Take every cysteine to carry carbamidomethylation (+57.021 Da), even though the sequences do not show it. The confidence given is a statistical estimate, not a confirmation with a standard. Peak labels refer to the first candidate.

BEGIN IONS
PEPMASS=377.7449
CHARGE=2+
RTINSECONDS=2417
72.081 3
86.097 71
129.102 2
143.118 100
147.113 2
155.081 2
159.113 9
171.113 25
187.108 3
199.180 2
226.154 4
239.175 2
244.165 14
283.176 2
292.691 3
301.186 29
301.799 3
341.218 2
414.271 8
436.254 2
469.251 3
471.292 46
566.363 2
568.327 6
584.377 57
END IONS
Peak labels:
* 147.11 = y1
* 244.17 = y2
* 301.19 = y3
* 414.27 = y4
* 471.29 = y5
* 584.38 = y6
* 292.69 = y6 2+
* 171.11 = b2
* 341.22 = b4
* 129.10 = y1-H2O
* 226.15 = y2-H2O
* 283.18 = y3-H2O
* 143.12 = a2
* 155.08 = internal GP
* 86.10 = immonium L/I
Peptide: GLLGIGPK
Confidence in the match: 0.98
Runners-up: -
PTMs: none | Chemical formula: C35H63N9O9 | Theoretical neutral mass: 753.4749 Da | Error: +0.5 ppm | Share of listed intensity explained: 91% | Bonds covered: 6 of 7 | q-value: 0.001 | From protein: G domain-containing protein (SMACR_06945, A0A8S8ZGE2) | Organism: Sordaria macrospora | Measured neutral mass: 753.475 Da

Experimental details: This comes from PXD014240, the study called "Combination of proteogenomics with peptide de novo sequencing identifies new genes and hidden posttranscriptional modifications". The origin of the sample is Sordaria macrospora. Conditions of this sample: strain: R19027 (wild type); genotype: wild type; genome: PRJNA391581; material: mycelium; time: 7 days; medium: BMM liquid medium; method: trypsin digestion, pH 8. The proteins were cleaved with trypsin.